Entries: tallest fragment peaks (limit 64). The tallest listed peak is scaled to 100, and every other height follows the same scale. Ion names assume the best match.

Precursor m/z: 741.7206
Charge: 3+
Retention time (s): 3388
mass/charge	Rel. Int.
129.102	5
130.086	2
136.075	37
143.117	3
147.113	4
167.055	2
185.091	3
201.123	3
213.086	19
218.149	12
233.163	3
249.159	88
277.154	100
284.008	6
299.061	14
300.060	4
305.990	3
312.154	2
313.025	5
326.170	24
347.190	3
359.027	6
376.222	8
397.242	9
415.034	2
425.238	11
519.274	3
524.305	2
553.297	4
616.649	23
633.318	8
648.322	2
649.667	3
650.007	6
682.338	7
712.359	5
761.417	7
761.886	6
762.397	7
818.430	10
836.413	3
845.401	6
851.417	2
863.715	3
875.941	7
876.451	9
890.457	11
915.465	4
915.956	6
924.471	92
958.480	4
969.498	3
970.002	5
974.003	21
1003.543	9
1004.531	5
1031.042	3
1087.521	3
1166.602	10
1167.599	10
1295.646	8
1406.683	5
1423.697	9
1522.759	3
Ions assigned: 1166.602: y9, 1295.646: y10 +E, 648.322: y10^2+, 1423.697: y11 +Q, 712.359: y11^2+, 1522.759: y12 +V, 761.886: y12^2+, 818.430: y13^2+ +L, 875.941: y14^2+ +D, 924.471: y15^2+ +P, 616.649: y15^3+, 974.003: y16^2+ +V, 649.667: y16^3+, 277.154: b2 +YL, 376.222: b3 +V, 1406.683: y11-NH3, 915.465: y15-H2O^2+, 915.956: y15-NH3^2+, 969.498: b16-NH3^2+, 249.159: a2, 213.086: PD internal, 136.075: immonium Y, 650.007: y16^3+ M+1, 970.002: b16-NH3^2+ M+1, 1167.599: y9 M+1
Sequences that fit: {"YLVPDLVQEYIEKHNLYS": "90%"}
Modified residues: none; Molecular formula: C104H155N23O31; Explained intensity: 69%; Cleavages seen: 8 of 17; Protein: Nicotinamide/nicotinic acid mononucleotide adenylyltransferase 1 (NMNAT1, Q9HAN9); Protein's organism: Homo sapiens; Order taken from the database: Y1-L2, Y10-S18

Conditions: The sample was taken from Homo sapiens. Fragmentation was done with HCD.